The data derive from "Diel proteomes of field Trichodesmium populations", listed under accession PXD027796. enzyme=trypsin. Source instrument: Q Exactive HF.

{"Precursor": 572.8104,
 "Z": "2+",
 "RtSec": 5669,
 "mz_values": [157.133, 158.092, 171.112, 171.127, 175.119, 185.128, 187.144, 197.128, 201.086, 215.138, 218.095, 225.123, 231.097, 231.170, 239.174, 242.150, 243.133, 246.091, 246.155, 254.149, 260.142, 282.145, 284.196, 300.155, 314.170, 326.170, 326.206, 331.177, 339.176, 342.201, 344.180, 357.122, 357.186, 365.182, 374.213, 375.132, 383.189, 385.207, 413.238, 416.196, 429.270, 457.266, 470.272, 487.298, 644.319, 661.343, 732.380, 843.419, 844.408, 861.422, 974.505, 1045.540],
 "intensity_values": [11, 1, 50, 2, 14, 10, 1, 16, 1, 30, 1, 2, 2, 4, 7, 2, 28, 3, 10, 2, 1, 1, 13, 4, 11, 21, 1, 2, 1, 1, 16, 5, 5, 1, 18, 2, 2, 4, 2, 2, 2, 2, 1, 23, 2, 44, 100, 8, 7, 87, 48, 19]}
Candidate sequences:
- VALEAC[Propionamide]IQAR | fairly high, 90%
Bond coverage: 9 of 9
Precursor neutral mass: 1143.606 Da
Stretches of unproven order: none
Identified fragments: y_1 175.12, y_2 246.16, y_3 374.21, y_4 487.30, y_5 661.34, y_5^2 331.18, y_6 732.38, y_7 861.42, y_8 974.51, y_9 1045.54, b_2 171.11, b_3 284.20, b_4 413.24, y_1-NH3 158.09, y_3-NH3 357.19, y_4-NH3 470.27, y_5-NH3 644.32, y_7-H2O 843.42, int AL-CO 157.13, int AL 185.13, int EA 201.09, int LE-CO 215.14, int AC[Propionamide]-CO 218.10, int LE-H2O 225.12, int IQ 242.15, int LE 243.13, int AC[Propionamide] 246.09, int ALE 314.17, int EAC[Propionamide]-H2O 357.12, int EAC[Propionamide] 375.13, int ALEA 385.21, int C[Propionamide]IQ 416.20